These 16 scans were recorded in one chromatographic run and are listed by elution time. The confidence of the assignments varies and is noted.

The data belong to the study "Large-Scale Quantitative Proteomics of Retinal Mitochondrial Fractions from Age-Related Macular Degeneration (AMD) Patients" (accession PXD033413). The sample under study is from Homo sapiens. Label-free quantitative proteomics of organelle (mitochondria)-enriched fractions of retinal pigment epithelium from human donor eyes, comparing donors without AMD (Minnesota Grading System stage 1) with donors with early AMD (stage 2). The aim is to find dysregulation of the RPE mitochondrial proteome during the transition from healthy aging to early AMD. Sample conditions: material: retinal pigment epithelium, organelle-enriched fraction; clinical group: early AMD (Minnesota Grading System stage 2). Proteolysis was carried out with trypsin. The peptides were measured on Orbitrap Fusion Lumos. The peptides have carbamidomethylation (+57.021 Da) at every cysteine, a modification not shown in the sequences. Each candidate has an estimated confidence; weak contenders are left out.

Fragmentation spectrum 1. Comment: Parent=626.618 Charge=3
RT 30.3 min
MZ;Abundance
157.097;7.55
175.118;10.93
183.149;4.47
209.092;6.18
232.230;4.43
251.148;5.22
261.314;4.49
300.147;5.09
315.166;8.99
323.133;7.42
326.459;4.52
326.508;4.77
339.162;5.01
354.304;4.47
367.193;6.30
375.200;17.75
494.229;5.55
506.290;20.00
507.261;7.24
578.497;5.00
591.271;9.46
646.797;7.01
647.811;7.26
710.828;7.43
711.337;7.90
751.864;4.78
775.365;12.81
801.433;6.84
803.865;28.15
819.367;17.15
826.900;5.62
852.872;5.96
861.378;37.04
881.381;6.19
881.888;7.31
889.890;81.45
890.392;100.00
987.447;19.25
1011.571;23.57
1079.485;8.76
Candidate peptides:
- VGN(deam)GEQGRPYPMTDAER: probable
Ion assignments:
* 890.392 = y16++ M+1
* 889.890 = y16++
* 861.378 = y15++
* 803.865 = y14++
* 375.200 = y3
* 819.367 = y7
* 775.365 = y13++
* 175.118 = y1
* 591.271 = y5
* 1079.485 = y9
* 157.097 = b2
* 710.828 = y12++
* 881.888 = y16-NH3++ M+1
* 646.797 = y11++
* 881.381 = y16-NH3++
* 852.872 = y15-NH3++

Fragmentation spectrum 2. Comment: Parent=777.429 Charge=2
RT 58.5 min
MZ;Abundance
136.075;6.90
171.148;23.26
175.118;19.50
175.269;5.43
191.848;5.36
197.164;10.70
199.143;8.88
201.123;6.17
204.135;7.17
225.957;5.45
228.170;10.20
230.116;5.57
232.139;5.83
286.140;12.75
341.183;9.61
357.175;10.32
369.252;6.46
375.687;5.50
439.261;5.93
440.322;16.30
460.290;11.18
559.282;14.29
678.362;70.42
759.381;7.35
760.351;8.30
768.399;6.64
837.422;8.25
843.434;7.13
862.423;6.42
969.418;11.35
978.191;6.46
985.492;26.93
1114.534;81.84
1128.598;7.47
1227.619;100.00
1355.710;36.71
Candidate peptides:
- VVKLEN(-nh3)GEIETIAR: outside chance
Ion assignments:
* 1227.619 = y11
* 1114.534 = y10
* 678.362 = y12++
* 1355.710 = y12
* 985.492 = y9
* 171.148 = a2
* 175.118 = y1
* 440.322 = b4
* 460.290 = y4
* 228.170 = VK internal
* 199.143 = b2

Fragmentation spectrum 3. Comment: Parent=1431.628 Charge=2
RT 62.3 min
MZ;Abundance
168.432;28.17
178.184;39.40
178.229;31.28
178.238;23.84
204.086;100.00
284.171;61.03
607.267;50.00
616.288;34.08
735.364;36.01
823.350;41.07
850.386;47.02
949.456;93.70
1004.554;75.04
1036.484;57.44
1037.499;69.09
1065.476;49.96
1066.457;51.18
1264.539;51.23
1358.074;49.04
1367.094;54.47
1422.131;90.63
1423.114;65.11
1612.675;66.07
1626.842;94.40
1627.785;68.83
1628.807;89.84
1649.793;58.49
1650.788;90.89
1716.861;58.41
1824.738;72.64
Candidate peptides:
- YGISGEKDVSPDLSCADEISECYHK selected as M+3: probable
Ion assignments:
* 949.456 = b9
* 284.171 = y2
* 1036.484 = b10
* 607.267 = b6
* 1065.476 = y8
* 850.386 = b8
* 823.350 = y6
* 735.364 = b7
* 616.288 = b12-NH3++

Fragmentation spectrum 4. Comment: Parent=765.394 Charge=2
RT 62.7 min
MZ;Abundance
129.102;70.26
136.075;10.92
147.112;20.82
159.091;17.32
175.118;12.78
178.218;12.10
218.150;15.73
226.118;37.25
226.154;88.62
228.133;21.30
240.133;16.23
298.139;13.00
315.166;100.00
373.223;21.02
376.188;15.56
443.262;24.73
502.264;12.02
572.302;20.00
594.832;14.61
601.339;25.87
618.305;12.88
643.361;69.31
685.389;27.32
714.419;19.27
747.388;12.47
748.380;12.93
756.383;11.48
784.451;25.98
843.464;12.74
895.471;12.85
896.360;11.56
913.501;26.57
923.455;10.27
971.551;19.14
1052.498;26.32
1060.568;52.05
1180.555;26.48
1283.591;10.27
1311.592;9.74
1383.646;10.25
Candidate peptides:
- EDPKFEVIEKPQA: secure
Ion assignments:
* 315.166 = y3
* 226.154 = PK internal
* 643.361 = y11++
* 1060.568 = y9
* 226.118 = PQ internal
* 685.389 = y6
* 913.501 = y8
* 784.451 = y7
* 443.262 = y4
* 373.223 = PKF internal
* 572.302 = y5
* 714.419 = PKFEVI internal
* 376.188 = FEV internal
* 594.832 = y10++
* 298.139 = y3-NH3
* 502.264 = PKFE internal
* 756.383 = parent-H2O++

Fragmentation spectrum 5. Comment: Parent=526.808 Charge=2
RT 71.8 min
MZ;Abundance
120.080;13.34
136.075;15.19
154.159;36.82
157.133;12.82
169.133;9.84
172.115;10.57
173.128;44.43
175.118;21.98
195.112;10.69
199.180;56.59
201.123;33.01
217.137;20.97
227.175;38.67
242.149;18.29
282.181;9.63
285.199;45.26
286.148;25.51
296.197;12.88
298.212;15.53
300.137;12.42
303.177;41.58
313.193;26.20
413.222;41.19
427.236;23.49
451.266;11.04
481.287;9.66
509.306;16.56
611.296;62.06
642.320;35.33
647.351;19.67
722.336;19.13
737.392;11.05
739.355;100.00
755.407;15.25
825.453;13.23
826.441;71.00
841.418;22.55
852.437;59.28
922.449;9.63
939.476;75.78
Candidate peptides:
- LLALQ(-nh3)LDQR: favoured
Ion assignments:
* 826.441 = y7
* 199.180 = a2
* 303.177 = y2
* 227.175 = b2
* 642.320 = y5
* 286.148 = y2-NH3
* 175.118 = y1
* 298.212 = b3
* 755.407 = y6
* 737.392 = y6-H2O

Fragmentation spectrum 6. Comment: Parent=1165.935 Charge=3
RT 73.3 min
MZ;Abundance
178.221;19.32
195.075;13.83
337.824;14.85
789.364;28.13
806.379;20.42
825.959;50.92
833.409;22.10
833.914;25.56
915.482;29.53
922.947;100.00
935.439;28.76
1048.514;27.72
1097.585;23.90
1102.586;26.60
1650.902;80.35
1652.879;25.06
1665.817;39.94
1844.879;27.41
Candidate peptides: no peptide assigned

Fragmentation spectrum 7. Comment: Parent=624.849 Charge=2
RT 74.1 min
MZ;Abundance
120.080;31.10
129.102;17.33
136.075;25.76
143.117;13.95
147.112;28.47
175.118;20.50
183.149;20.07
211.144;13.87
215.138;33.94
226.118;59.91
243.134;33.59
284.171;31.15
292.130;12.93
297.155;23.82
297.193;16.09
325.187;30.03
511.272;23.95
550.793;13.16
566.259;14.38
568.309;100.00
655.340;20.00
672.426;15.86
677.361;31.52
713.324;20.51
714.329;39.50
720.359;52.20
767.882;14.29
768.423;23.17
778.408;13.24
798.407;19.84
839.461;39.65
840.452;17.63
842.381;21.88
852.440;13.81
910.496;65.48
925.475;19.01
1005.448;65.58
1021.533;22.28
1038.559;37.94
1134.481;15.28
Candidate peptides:
- LPQAALEEIHK: secure
Ion assignments:
* 568.309 = y10++
* 910.496 = y8
* 839.461 = y7
* 1038.559 = y9
* 284.171 = y2
* 147.112 = y1
* 511.272 = y9-NH3++
* 297.155 = PQA internal
* 768.423 = y6
* 1021.533 = y9-NH3
* 183.149 = a2
* 655.340 = y5
* 129.102 = y1-H2O
* 211.144 = b2
* 852.440 = b8

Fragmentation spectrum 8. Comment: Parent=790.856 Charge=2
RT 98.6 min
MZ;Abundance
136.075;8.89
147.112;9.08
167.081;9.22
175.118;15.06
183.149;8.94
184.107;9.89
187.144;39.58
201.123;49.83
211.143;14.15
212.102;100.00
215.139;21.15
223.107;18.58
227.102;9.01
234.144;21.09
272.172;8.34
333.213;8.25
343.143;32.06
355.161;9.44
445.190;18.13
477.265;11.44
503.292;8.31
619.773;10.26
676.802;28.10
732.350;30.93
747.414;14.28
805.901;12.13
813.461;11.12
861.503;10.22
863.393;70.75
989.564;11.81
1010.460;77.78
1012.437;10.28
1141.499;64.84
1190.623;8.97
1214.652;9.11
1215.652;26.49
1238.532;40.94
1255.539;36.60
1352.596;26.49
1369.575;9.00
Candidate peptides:
- DIPNMFMD(-h2o)SAGSVSK: favoured
- DIPNMFMDS(-h2o)AGSVSK: outside chance
Ion assignments (best match):
* 212.102 = PN internal
* 1010.460 = y10
* 863.393 = y9
* 1141.499 = y11
* 201.123 = a2
* 1255.539 = y12
* 343.143 = PNM internal
* 732.350 = y8
* 676.802 = y13++
* 1352.596 = y13
* 234.144 = y2
* 211.143 = IP internal
* 477.265 = y5
* 184.107 = PN-CO internal
* 147.112 = y1
* 183.149 = IP-CO internal
* 333.213 = y3

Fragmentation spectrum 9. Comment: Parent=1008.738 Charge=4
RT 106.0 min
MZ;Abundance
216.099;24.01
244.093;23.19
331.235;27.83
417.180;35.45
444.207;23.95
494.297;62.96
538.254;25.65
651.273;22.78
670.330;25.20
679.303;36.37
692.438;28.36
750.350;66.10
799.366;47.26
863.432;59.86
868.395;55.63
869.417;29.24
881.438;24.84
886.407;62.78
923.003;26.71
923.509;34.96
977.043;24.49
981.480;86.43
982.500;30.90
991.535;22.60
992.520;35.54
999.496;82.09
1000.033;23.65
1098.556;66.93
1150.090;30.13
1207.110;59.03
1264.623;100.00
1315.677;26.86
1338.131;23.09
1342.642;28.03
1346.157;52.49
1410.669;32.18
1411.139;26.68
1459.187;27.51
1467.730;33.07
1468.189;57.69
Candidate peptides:
- FAHTNVESLVNEYDDN(-nh3)GEGIILFRPSHLTNKFEDK: outside chance
Ion assignments:
* 1264.623 = y22++
* 981.480 = b9-H2O
* 999.496 = b9
* 1098.556 = b10
* 886.407 = b8
* 863.432 = y7-H2O
* 1207.110 = y21++
* 868.395 = b8-H2O
* 1346.157 = y23++
* 799.366 = b7
* 923.509 = y15++ M+1
* 1410.669 = y24++
* 1459.187 = y25-NH3++
* 1315.677 = y11
* 923.003 = y15++
* 538.254 = y4
* 670.330 = b6
* 881.438 = y7
* 216.099 = TN internal
* 444.207 = TNVE internal
* 244.093 = NE internal

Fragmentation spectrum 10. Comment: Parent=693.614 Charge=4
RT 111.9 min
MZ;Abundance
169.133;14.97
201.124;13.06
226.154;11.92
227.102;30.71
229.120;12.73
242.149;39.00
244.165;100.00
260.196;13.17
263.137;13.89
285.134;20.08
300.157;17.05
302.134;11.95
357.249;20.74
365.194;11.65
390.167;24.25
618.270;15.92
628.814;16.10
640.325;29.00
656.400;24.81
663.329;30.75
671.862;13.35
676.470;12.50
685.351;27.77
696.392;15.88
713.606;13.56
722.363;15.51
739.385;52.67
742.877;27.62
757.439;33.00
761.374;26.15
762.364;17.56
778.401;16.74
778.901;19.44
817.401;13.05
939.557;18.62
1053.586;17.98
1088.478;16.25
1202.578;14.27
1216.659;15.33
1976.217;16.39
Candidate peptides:
- IQFHNVKPEYLDAYNS(-h2o)LTEAVLPK: probable
Ion assignments:
* 244.165 = y2
* 739.385 = b6
* 242.149 = b2
* 757.439 = y7
* 227.102 = PE internal
* 640.325 = b5
* 742.877 = b12++
* 656.400 = y6
* 390.167 = PEY internal
* 357.249 = y3
* 285.134 = FH internal
* 778.901 = b13++ M+1
* 939.557 = y9
* 1053.586 = y10
* 300.157 = LDA internal
* 778.401 = b13++
* 628.814 = b10++
* 722.363 = b6-NH3
* 1216.659 = y11
* 201.124 = LD-CO internal
* 229.120 = LD internal
* 302.134 = TEA internal
* 226.154 = y2-H2O
* 365.194 = b9+++

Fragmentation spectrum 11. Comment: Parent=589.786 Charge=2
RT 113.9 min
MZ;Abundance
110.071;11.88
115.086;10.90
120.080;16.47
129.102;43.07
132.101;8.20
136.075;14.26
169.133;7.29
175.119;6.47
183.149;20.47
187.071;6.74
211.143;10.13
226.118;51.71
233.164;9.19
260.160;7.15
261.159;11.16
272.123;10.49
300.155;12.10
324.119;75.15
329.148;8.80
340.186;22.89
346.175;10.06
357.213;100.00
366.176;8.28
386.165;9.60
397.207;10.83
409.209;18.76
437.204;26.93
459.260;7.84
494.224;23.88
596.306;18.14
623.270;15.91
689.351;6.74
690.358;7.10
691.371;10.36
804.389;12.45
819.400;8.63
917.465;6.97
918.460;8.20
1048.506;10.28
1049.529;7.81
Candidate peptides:
- ED(-h2o)PLGEAQPQI: uncertain
- EDPLGE(-h2o)AQPQI: outside chance
- E(-h2o)DPLGEAQPQI: outside chance
Ion assignments (best match):
* 357.213 = y3
* 324.119 = b3
* 226.118 = QP internal
* 437.204 = b4
* 494.224 = b5
* 340.186 = y3-NH3
* 183.149 = PL-CO internal
* 409.209 = a4
* 596.306 = PLGEAQ internal
* 623.270 = b6
* 300.155 = LGE internal
* 397.207 = PLGE internal
* 211.143 = PL internal
* 386.165 = GEAQ internal
* 329.148 = EAQ internal
* 132.101 = y1
* 1049.529 = y10
* 260.160 = y2
* 187.071 = GE internal

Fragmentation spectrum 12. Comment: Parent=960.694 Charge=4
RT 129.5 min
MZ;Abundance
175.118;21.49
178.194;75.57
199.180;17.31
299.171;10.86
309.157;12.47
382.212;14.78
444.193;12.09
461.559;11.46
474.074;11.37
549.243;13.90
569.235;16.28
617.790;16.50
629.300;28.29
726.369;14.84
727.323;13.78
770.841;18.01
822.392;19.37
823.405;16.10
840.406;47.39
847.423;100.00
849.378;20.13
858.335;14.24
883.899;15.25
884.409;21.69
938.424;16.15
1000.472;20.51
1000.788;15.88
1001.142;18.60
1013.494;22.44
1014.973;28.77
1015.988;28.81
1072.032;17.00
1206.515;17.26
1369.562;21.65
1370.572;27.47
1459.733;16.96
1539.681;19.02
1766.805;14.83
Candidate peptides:
- NPHTYLNPPNMETGMIYVVQGIYGYHHYMQDR selected as M+1: probable
Ion assignments:
* 840.406 = b7
* 1014.973 = y16++
* 1370.572 = y10 M+1
* 884.409 = y14++ M+1
* 1369.562 = y10
* 175.118 = y1
* 1000.472 = y25+++
* 849.378 = y6
* 822.392 = b7-H2O
* 1539.681 = y12
* 1206.515 = y9
* 569.235 = PPNME internal
* 883.899 = y14++
* 726.369 = b6
* 1766.805 = y14
* 549.243 = y4
* 309.157 = NPP internal
* 299.171 = QGI internal

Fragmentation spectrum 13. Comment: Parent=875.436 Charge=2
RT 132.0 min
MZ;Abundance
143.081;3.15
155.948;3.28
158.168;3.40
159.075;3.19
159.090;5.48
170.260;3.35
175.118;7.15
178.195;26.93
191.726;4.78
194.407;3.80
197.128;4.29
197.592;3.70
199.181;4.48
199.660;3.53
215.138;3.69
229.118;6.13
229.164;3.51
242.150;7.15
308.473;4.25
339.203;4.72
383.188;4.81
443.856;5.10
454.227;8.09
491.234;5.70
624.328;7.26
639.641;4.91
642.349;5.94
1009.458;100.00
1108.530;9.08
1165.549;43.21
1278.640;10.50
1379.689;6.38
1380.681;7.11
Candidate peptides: unknown

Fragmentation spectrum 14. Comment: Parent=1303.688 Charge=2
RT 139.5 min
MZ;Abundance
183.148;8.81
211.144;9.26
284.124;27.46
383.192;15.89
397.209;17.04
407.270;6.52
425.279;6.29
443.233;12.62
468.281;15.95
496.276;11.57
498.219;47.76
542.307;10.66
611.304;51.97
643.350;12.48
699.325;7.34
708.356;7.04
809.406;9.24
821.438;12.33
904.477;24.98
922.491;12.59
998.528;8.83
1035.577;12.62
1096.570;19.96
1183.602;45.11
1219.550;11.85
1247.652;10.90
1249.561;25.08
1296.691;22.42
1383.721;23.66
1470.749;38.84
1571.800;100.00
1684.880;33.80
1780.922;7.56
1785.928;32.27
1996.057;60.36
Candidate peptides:
- IPADVDPLTITSSLSSD(-h2o)GVLTVNGPR: favoured
- IPADVDPLTITSSLSS(-h2o)DGVLTVNGPR: outside chance
Ion assignments (best match):
* 1571.800 = y16
* 1996.057 = y20
* 611.304 = b6
* 498.219 = PADVD internal
* 1183.602 = y12
* 1470.749 = y15
* 1684.880 = y17
* 1785.928 = y18
* 284.124 = PAD internal
* 904.477 = b9-H2O
* 1383.721 = y14
* 1296.691 = y13
* 1096.570 = y11
* 397.209 = b4
* 468.281 = a5
* 383.192 = PADV internal
* 1035.577 = b10
* 443.233 = y4
* 922.491 = b9
* 643.350 = y6
* 821.438 = b8
* 496.276 = b5
* 542.307 = y5
* 211.144 = b2
* 998.528 = y20++
* 183.148 = a2
* 708.356 = b7

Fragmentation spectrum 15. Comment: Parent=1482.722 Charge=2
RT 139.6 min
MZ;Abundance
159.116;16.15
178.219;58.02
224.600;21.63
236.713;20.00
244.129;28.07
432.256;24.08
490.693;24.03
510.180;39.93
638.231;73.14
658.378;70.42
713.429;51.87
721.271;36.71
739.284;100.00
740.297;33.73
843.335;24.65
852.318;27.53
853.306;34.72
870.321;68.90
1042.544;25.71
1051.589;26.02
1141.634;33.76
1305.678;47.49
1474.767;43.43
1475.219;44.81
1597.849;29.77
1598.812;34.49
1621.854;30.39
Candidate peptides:
- CQ(-nh3)THQTMPVTSILPMDVSQNPLASGRI: outside chance
Ion assignments:
* 739.284 = b6
* 638.231 = b5
* 870.321 = b7
* 713.429 = y7
* 510.180 = b4
* 721.271 = b6-H2O
* 853.306 = b7-NH3
* 1141.634 = y11
* 1597.849 = y15
* 852.318 = b7-H2O
* 432.256 = y4

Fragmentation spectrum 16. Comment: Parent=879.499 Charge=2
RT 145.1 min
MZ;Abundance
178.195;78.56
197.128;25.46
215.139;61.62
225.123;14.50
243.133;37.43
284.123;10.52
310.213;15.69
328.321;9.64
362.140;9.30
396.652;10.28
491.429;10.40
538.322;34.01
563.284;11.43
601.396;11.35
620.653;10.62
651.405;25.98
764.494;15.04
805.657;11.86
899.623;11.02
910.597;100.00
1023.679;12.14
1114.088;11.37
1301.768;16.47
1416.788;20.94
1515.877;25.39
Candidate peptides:
- EIVDS(fo)YLPVILDIIK: uncertain
Ion assignments:
* 910.597 = y8
* 215.139 = a2
* 243.133 = b2
* 538.322 = PVILD internal
* 651.405 = PVILDI internal
* 197.128 = PV internal
* 1515.877 = y13
* 1416.788 = y12
* 1301.768 = y11
* 310.213 = LPV internal
* 225.123 = b2-H2O
* 1023.679 = y9
* 601.396 = y5